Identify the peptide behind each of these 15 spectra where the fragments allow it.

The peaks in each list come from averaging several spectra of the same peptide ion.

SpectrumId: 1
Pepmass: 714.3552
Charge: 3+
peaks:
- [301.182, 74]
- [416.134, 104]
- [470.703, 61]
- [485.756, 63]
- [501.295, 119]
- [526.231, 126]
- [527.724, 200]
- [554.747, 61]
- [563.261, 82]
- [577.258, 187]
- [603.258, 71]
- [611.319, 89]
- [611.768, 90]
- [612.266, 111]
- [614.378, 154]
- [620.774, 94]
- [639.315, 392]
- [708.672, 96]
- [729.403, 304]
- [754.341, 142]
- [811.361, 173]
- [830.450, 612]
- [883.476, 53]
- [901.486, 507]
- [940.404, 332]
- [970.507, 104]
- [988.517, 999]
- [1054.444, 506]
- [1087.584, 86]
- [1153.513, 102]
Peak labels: 301.182: y3; 501.295: y5; 614.378: y6; 729.403: y7; 830.450: y8; 901.486: y9; 988.517: y10; 1087.584: y11; 526.231: b5; 639.315: b6; 754.341: b7; 811.361: b8; 940.404: b9; 470.703: b9++; 1054.444: b10; 527.724: b10++; 1153.513: b11; 577.258: b11++; 620.774: b12++; 883.476: y9-H2O; 970.507: y10-H2O; 485.756: y10-H2O++; 611.768: b12-H2O++; 612.266: b12-NH3++; 611.319: a6; 708.672: parent-NH3+++; 416.134: int(N[Deamidated]GEN)
Top candidate: AHGPYIN[Deamidated]GENVSATDLSLGPK - secure

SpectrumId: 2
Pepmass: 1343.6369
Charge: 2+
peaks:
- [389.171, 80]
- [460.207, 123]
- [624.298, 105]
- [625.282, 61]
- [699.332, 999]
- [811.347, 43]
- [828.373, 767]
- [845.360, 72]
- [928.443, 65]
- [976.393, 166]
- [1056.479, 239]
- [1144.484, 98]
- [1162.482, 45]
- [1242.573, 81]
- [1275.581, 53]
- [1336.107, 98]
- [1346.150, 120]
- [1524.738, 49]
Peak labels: 389.171: y4; 460.207: y5; 699.332: y8; 828.373: y9; 1056.479: y11; 1524.738: y15; 845.360: b7; 976.393: b8; 1162.482: b10; 1275.581: b11; 811.347: y9-NH3; 1144.484: b10-H2O
Top candidate: DFQDPELMSVLQQVEVEPAAANAQG - probable

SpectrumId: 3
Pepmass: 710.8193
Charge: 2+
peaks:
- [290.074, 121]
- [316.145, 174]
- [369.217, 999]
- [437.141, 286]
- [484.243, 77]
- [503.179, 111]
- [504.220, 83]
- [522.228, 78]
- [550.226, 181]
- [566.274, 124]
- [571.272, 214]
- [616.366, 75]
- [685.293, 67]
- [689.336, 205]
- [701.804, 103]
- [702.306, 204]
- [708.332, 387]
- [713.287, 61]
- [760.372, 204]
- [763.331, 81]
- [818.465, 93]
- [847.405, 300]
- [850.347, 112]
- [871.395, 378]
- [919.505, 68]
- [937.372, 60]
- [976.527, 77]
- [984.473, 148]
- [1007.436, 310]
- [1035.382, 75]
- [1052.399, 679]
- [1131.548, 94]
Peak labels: 369.217: y3; 484.243: y4; 571.272: y5; 708.332: y6; 871.395: y7; 984.473: y8; 1131.548: y9; 566.274: y9++; 290.074: b2; 437.141: b3; 550.226: b4; 713.287: b5; 850.347: b6; 937.372: b7; 1052.399: b8; 522.228: a4; 685.293: a5; 701.804: parent-H2O++; 702.306: parent-NH3++; 503.179: int(YHSD)
Top candidate: C[Carbamidomethyl]EFLYHSDPPR - secure

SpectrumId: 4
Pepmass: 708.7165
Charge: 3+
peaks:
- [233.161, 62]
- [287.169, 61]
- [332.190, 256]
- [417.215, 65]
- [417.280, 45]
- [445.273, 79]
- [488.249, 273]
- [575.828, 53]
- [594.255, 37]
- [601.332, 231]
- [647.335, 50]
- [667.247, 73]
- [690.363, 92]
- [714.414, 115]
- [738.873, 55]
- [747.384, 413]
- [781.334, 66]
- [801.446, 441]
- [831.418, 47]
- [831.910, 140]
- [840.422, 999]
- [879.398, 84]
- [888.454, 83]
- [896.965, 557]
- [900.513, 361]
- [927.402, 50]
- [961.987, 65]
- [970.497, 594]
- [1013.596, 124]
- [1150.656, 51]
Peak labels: 417.215: y3; 488.249: y4; 601.332: y5; 714.414: y6; 801.446: y7; 900.513: y8; 1013.596: y9; 1150.656: y10; 575.828: y10++; 690.363: y12++; 747.384: y13++; 840.422: y14++; 896.965: y15++; 970.497: y16++; 647.335: y16+++; 332.190: b3; 445.273: b4; 738.873: y13-NH3++; 831.418: y14-H2O++; 831.910: y14-NH3++; 888.454: y15-NH3++; 961.987: y16-NH3++; 417.280: a4
Top candidate: ALFLWNNDHIVSLIAQNR - secure

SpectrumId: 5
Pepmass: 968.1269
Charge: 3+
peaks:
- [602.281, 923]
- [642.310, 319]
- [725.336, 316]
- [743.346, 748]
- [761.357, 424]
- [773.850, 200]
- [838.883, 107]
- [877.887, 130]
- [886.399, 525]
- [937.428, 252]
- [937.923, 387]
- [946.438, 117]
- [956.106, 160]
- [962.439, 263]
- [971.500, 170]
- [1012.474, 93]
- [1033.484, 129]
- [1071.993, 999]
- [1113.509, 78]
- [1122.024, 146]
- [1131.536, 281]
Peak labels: 602.281: y5; 946.438: y9; 1033.484: y10; 773.850: y16++; 886.399: y18++; 1122.024: y23++; 761.357: b8; 1131.536: b12; 877.887: y18-NH3++; 642.310: b7-H2O; 743.346: b8-H2O; 1012.474: b11-H2O; 1113.509: b12-H2O; 962.439: parent-NH3+++
Top candidate: ADVLSSSTPATTPQNGPSGTSGSSLPSQDR - uncertain

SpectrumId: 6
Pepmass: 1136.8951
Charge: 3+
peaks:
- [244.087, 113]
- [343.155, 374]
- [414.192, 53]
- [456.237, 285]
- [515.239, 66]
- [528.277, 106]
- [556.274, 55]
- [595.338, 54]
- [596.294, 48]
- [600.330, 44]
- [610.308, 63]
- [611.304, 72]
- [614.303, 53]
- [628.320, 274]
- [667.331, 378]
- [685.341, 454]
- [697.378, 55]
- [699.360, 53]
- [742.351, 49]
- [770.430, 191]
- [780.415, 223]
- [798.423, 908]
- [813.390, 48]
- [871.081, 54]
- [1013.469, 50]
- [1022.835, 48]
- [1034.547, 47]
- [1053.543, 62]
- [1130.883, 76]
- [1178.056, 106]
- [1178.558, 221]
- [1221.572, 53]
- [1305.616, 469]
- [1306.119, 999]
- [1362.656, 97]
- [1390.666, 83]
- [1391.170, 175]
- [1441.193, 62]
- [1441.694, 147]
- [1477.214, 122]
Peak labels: 556.274: y5; 742.351: y6; 813.390: y7; 1013.469: y9; 1178.558: y23++; 1306.119: y26++; 1362.656: y27++; 1391.170: y28++; 1441.694: y29++; 1477.214: y30++; 1022.835: y31+++; 244.087: b2; 343.155: b3; 456.237: b4; 628.320: b6; 685.341: b7; 798.423: b8; 1053.543: b11; 610.308: b6-H2O; 611.304: b6-NH3; 667.331: b7-H2O; 780.415: b8-H2O; 600.330: a6; 770.430: a8; 1130.883: parent-H2O+++
Top candidate: DQVIATGLPASPGAAVGQ[Deamidated]VVFTAEDAEAWHSQGK - probable

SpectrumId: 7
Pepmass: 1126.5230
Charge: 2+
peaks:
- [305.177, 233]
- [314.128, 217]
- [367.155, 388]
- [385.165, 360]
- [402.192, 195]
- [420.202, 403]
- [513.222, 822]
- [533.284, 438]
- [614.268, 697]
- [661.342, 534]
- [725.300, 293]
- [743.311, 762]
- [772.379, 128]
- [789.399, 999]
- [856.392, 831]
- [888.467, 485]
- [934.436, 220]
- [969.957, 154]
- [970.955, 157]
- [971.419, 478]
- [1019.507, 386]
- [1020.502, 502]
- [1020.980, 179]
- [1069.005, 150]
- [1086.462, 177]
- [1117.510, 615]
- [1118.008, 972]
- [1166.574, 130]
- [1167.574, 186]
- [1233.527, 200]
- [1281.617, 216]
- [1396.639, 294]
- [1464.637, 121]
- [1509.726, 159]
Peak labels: 305.177: y3; 420.202: y4; 533.284: y5; 661.342: y6; 789.399: y7; 888.467: y8; 1019.507: y9; 1166.574: y10; 1281.617: y11; 1396.639: y12; 1509.726: y13; 934.436: y16++; 969.957: y17++; 1069.005: y19++; 314.128: b3; 385.165: b4; 513.222: b5; 614.268: b6; 743.311: b7; 856.392: b8; 971.419: b9; 1086.462: b10; 1233.527: b11; 402.192: y4-H2O; 772.379: y7-NH3; 367.155: b4-H2O; 725.300: b7-H2O; 1117.510: parent-H2O++; 1118.008: parent-NH3++; 1167.574: y10 13C
Top candidate: DPTAQTEIDN[Deamidated]FMVQQLDGTK - secure

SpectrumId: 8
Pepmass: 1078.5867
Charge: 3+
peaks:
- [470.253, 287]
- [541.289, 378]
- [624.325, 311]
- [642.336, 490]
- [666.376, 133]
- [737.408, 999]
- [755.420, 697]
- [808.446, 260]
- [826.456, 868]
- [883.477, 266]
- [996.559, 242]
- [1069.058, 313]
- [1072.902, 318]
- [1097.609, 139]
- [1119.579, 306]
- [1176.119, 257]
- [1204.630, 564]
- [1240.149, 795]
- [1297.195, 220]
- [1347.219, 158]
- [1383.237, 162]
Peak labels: 1069.058: y19++; 1119.579: y20++; 1176.119: y21++; 1204.630: y22++; 1240.149: y23++; 1347.219: y25++; 470.253: b5; 541.289: b6; 642.336: b7; 755.420: b8; 826.456: b9; 883.477: b10; 996.559: b11; 1097.609: b12; 624.325: b7-H2O; 737.408: b8-H2O; 808.446: b9-H2O; 1072.902: parent-NH3+++
Top candidate: AVLDAATIAGLTPLQLFHETTATALAYGIYK - probable

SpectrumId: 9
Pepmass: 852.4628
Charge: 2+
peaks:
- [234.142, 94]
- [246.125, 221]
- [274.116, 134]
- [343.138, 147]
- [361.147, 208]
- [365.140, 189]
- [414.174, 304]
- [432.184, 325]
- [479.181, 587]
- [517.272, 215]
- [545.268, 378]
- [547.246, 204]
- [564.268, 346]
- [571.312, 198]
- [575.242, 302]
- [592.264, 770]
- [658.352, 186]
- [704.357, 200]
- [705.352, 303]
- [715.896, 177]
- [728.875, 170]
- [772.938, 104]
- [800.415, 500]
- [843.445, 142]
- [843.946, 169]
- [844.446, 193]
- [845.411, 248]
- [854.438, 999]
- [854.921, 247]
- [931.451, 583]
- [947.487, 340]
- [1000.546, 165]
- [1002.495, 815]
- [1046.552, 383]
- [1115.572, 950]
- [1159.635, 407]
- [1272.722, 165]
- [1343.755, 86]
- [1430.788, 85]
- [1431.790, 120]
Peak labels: 234.142: y2; 704.357: y6; 947.487: y8; 1046.552: y9; 1159.635: y10; 1272.722: y11; 1343.755: y12; 1430.788: y13; 715.896: y13++; 274.116: b2; 361.147: b3; 432.184: b4; 545.268: b5; 658.352: b6; 844.446: b8; 1000.546: b9; 571.312: y10-H2O++; 343.138: b3-H2O; 414.174: b4-H2O; 246.125: a2; 517.272: a5; 843.445: parent-H2O++; 843.946: parent-NH3++; 1431.790: y13 13C
Top candidate: C[Carbamidomethyl]LSAIIVSRPEMLSK - secure

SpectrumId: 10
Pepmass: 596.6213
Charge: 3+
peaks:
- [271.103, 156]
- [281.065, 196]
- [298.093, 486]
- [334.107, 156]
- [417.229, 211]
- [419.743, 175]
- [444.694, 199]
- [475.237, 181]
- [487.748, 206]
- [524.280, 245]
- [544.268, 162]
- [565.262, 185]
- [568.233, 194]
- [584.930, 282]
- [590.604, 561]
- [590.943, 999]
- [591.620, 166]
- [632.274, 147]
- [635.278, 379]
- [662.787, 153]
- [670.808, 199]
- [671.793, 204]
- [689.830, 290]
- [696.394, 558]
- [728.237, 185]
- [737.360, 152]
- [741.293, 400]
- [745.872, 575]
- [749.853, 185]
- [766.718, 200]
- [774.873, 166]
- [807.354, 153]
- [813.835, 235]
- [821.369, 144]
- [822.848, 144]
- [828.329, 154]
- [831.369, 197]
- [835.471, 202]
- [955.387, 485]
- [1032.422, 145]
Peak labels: 696.394: y6; 417.229: y7++; 524.280: y9++; 745.872: y13++; 298.093: b2; 741.293: b6; 955.387: b8; 671.793: b11++; 821.369: b14++; 737.360: y13-NH3++; 662.787: b11-H2O++; 590.604: parent-H2O+++; 590.943: parent-NH3+++
Top candidate: C[Carbamidomethyl]HISQDVN[Deamidated]HLHEGIK - probable

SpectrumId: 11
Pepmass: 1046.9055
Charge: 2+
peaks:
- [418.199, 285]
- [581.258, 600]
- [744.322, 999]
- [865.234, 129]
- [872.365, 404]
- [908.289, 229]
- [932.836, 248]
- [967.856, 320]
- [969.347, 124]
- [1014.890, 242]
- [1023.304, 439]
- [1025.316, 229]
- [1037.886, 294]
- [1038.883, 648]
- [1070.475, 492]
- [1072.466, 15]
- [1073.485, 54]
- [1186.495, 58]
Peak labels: 418.199: y3; 581.258: y4; 744.322: y5; 1070.475: y8; 967.856: y16++; 908.289: b9; 1023.304: b10; 1014.890: parent-CH4SO++; 1037.886: parent-H2O++
Top candidate: ASAADDDDM[Oxidation]DPTQYYENR - probable

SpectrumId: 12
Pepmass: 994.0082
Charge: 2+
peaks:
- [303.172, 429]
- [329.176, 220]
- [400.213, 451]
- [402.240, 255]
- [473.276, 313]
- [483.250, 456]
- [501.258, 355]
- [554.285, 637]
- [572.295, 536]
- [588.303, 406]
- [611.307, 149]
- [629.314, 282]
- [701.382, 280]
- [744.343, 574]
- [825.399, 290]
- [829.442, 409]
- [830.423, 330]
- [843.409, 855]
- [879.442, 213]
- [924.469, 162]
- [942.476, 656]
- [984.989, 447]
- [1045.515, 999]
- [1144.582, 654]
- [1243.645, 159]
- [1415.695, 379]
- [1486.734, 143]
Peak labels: 303.172: y3; 402.240: y4; 473.276: y5; 588.303: y6; 701.382: y7; 829.442: y8; 1045.515: y10; 1144.582: y11; 1243.645: y12; 1415.695: y14; 1486.734: y15; 879.442: y18++; 329.176: b4; 400.213: b5; 501.258: b6; 572.295: b7; 629.314: b8; 744.343: b9; 843.409: b10; 942.476: b11; 483.250: b6-H2O; 554.285: b7-H2O; 611.307: b8-H2O; 825.399: b10-H2O; 924.469: b11-H2O; 984.989: parent-H2O++
Top candidate: ASAVATAGDVVSEQLDAVAGR - secure

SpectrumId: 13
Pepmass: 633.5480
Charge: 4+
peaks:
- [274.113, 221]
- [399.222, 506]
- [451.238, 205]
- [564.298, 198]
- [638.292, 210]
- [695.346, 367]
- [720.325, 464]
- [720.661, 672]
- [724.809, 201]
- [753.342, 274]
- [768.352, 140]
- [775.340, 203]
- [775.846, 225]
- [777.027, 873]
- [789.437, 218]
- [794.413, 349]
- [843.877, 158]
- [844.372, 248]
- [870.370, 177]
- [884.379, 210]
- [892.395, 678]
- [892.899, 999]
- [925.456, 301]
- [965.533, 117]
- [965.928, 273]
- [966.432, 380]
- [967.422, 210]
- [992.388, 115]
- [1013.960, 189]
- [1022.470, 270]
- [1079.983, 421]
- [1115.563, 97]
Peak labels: 695.346: y5; 794.413: y6; 925.456: y7; 724.809: y11++; 775.340: y12++; 843.877: y13++; 892.395: y14++; 965.928: y15++; 1022.470: y16++; 1079.983: y17++; 720.325: y17+++; 753.342: y18+++; 777.027: y19+++; 1013.960: y16-NH3++; 844.372: parent+++; 399.222: int(AVDL); 720.661: y17+++ 13C; 775.846: y12++ 13C; 892.899: y14++ 13C; 966.432: y15++ 13C
Top candidate: AMAVDLFPHTPHC[Carbamidomethyl]EMVMLFER - secure

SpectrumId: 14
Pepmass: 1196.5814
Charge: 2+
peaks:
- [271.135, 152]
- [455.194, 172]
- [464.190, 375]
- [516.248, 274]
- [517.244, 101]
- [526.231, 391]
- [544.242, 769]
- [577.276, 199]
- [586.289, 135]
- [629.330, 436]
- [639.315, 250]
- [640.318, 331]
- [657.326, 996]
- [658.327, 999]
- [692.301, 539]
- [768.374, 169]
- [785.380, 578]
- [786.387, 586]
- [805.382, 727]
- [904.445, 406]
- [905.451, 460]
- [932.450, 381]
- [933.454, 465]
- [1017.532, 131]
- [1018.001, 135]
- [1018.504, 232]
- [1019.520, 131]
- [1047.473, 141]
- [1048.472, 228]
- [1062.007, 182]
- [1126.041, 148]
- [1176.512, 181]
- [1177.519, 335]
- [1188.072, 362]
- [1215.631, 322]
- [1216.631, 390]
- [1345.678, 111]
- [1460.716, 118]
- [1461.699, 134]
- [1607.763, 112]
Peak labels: 464.190: y4; 577.276: y5; 692.301: y6; 805.382: y7; 904.445: y8; 1017.532: y9; 1215.631: y11; 1018.001: y17++; 271.135: b4; 544.242: b6; 657.326: b7; 786.387: b8; 933.454: b9; 1048.472: b10; 1177.519: b11; 526.231: b6-H2O; 639.315: b7-H2O; 768.374: b8-H2O; 516.248: a6; 629.330: a7; 905.451: a9; 1188.072: parent-NH3++; 517.244: a6 13C; 1018.504: y17++ 13C; 1216.631: y11 13C
Top candidate: AAGASWIQ[Deamidated]FDEPTLVLDLDSDK - secure

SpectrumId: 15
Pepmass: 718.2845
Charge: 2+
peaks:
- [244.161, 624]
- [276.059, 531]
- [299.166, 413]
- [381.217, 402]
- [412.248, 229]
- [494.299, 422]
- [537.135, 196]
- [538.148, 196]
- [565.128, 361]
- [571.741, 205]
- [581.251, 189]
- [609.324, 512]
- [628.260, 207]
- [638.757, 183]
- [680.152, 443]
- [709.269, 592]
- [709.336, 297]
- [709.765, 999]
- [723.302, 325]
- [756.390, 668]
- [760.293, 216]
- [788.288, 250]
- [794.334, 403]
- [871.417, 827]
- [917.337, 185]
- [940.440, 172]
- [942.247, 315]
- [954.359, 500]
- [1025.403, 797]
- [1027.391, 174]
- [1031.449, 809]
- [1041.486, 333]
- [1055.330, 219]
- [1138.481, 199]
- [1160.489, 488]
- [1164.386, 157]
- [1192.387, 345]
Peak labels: 244.161: y2; 381.217: y3; 494.299: y4; 609.324: y5; 756.390: y6; 871.417: y7; 1031.449: y8; 1160.489: y9; 276.059: b2; 565.128: b4; 680.152: b5; 942.247: b7; 1055.330: b8; 1192.387: b9; 571.741: y9-H2O++; 537.135: a4; 1164.386: a9; 709.269: parent-H2O++; 709.765: parent-NH3++; 538.148: int(C[Carbamidomethyl]DFD)
Top candidate: C[Carbamidomethyl]DEC[Carbamidomethyl]DFDLHPK - secure

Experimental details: Sampled organism(s): Zea mays. The method of fragmentation was CID.